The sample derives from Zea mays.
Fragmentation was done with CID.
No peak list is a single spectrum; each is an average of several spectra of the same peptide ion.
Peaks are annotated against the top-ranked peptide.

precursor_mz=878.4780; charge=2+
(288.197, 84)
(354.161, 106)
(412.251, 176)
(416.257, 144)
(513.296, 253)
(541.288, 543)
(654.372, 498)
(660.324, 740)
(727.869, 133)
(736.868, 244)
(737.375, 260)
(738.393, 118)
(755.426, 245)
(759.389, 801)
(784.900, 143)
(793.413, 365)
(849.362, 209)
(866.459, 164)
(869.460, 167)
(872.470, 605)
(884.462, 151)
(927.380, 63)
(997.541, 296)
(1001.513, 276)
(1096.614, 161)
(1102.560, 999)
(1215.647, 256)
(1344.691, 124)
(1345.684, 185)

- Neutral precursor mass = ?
  That works out to 1754.941 Da: (m/z − 1.00728) × 2.

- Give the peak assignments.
  288.197 is y2 +LR | 416.257 is y3 +Q | 660.324 is y5 +DE | 759.389 is y6 +V | 872.470 is y7 +L | 1001.513 is y8 +E | 1102.560 is y9 +T | 1215.647 is y10 +I | 1344.691 is y11 +E | 736.868 is y12^2 +Q | 793.413 is y13^2 +L | 412.251 is b4 | 541.288 is b5 +E | 654.372 is b6 +I | 755.426 is b7 +T | 884.462 is b8 +E | 997.541 is b9 +L | 1096.614 is b10 +V | 727.869 is y12-H2O^2 | 784.900 is y13-NH3^2 | 738.393 is b7-NH3 | 866.459 is b8-H2O | 513.296 is a5 | 869.460 is precursor-H2O^2 | 737.375 is y12^2 13C | 1345.684 is y11 13C

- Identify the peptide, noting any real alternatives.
  AVLQEITELVDEQLR [firm, 99%]

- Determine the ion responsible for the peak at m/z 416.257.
  The peak at m/z 416.257 comes from y3, that is, the last 3 residues (QLR), charge 1+.

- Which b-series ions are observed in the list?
  b4, b5, b6, b7, b8, b9 and b10.

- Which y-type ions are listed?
  y2, y3, y5, y6, y7, y8, y9, y10, y11, y12 and y13.

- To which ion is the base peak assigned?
  Ion: y9. m/z: 1102.560. Corresponds to the last 9 residues (TELVDEQLR), charge 1+.